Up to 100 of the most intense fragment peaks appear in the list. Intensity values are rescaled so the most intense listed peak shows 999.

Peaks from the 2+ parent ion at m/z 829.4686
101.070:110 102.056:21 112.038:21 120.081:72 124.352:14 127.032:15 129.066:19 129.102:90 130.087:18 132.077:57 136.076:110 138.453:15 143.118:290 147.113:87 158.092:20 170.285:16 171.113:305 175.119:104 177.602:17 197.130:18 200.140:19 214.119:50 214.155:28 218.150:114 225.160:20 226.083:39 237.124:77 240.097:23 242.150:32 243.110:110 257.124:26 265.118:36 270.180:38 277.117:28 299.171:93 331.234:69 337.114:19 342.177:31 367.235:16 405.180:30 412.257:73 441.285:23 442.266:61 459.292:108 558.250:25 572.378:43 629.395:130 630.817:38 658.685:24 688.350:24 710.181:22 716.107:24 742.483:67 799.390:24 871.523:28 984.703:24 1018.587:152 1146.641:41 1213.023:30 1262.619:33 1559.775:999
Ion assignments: 101.070 (Q immonium); 102.056 (E immonium); 120.081 (F immonium); 129.102 (y1-H2O); 130.087 (y1-NH3); 143.118 (a2); 147.113 (y1); 171.113 (b2); 200.140 (y2-H2O); 218.150 (y2); 270.180 (b3); 299.171 (int. GIQ); 331.234 (y3); 342.177 (int. VNQ); 412.257 (int. LGIQ); 441.285 (y4-H2O); 442.266 (y4-NH3); 459.292 (y4); 572.378 (y5); 629.395 (y6); 742.483 (y7); 871.523 (y8); 1018.587 (y9); 1146.641 (y10)
Peptide: AVVNQQFELGIQIAK
ID confidence: 0.99
Mods: none | Error: +1.7 ppm | Intensity explained: 48% | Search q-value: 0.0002 | Source protein: Fructose-bisphosphate aldolase class 1 (fda, S5ZL84) | Stretches of unproven order: A1-V2, N4-Q5

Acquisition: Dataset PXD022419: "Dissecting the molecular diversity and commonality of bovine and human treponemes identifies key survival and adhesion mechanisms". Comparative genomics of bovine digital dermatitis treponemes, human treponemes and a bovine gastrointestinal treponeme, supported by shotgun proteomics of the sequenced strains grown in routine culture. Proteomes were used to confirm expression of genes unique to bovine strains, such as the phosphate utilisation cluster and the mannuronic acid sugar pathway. The sample: organism: Treponema pedis; material: cell pellet. enzyme=trypsin. Tandem mass spectra were obtained on Q Exactive.